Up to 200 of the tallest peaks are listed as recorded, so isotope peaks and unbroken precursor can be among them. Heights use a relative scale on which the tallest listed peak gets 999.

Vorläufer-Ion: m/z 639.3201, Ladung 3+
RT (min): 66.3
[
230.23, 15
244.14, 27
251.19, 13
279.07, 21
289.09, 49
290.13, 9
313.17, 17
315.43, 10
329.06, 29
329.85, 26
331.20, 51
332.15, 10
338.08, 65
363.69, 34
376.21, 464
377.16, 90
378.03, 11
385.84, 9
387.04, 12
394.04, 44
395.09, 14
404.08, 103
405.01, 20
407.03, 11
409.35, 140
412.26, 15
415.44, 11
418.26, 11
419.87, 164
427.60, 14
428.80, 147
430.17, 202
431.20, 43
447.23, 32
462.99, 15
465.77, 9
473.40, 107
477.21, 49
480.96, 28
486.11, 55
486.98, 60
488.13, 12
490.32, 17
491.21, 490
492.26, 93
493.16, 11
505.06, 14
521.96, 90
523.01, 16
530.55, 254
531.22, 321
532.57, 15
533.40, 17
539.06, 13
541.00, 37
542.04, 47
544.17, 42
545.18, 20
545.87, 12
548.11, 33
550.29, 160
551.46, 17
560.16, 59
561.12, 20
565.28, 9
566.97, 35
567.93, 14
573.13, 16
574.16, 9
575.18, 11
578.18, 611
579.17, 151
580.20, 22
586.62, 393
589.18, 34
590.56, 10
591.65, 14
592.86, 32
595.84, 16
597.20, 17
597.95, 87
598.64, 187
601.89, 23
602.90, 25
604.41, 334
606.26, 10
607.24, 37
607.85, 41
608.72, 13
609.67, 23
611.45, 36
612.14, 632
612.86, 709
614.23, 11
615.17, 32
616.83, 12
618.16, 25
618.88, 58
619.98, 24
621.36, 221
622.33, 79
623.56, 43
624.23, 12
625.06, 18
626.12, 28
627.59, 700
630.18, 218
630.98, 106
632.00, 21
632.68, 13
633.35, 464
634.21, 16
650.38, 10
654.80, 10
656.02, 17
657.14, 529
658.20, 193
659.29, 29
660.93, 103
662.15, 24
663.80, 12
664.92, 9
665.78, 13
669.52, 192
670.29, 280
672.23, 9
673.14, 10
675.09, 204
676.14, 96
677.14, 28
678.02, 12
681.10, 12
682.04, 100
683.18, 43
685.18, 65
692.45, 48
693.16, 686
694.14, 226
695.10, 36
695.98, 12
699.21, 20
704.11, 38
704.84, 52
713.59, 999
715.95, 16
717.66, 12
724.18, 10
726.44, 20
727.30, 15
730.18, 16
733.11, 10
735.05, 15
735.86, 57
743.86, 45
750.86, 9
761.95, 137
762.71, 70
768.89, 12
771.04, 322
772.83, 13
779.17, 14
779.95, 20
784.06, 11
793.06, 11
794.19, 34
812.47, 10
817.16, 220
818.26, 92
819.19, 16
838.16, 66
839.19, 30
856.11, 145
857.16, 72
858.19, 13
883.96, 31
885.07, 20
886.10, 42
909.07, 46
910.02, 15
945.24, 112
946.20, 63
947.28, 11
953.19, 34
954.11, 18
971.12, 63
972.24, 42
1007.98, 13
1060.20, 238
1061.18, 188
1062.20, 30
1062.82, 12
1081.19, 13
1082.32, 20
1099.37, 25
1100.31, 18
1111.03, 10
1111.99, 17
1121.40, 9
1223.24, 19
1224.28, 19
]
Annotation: 376.21 y1, 491.21 y2, 578.18 y3, 693.16 y4, 856.11 y5, 428.80 y5^2+, 486.11 y6^2+, 1099.37 y7, 550.29 y7^2+, 630.18 y8^2+, 743.86 y11^2+, 331.20 b1, 430.17 b2, 544.17 b4, 657.14 b5, 817.16 b6, 409.35 b6^2+, 945.24 b7, 473.40 b7^2+, 1060.20 b8, 531.22 b8^2+, 612.14 b9^2+, 670.29 b10^2+, 713.59 b11^2+, 771.04 b12^2+, 560.16 y3-18, 660.93 b10-18^2+, 761.95 b12-18^2+, 633.35 p-18^3+, 377.16 y1 isotope, 431.20 b2 isotope, 492.26 y2 isotope, 545.18 b4 isotope, 579.17 y3 isotope, 658.20 b5 isotope, 694.14 y4 isotope, 818.26 b6 isotope, 857.16 y5 isotope, 946.20 b7 isotope, 1061.18 b8 isotope, 1100.31 y7 isotope
Proposed sequence: (tmt)-TVGGIC(cam)QDYDSDK(tmt) [99%]
Modified residues: a TMT 6/10/11-plex tag on the N-terminus, carbamidomethylation on C6 and a TMT 6/10/11-plex tag on K13
Calculated monoisotopic mass: 1914.9399 Da
Precursor mass error: -0.7 ppm
Matched intensity: 56%
Protein match: Copine-6 (Cpne6, Q9Z140)
Location: 343-355
Order not fixed by the main ion series: none

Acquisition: Source organism: Mus musculus. The protease used was trypsin. Fragmentation | CID. Fragment masses are of low resolution, good to about 0.5 m/z.